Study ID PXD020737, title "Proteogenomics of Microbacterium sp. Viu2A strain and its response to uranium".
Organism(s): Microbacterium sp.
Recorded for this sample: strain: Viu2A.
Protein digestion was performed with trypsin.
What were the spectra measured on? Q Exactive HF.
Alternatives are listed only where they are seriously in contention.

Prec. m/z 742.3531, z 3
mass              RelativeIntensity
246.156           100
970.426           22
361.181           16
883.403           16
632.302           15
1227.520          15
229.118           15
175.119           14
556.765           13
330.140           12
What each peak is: 175.119 = y1, 246.156 = y2, 361.181 = y3, 632.302 = y6, 883.403 = y8, 970.426 = y9, 556.765 = y11 2+, 1227.520 = y12, 330.140 = b5, 229.118 = internal LD
Peptide call: AGGGSLDVVEIDAASHNGVDDAR [fairly confident]
Formula: C90H145N29O37; Share of listed intensity explained: 100%; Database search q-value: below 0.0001; Neutral mass: 2224.037 Da; Residues whose order the peaks leave open: A1-S5, L6-I11, H16-N17, G18-D20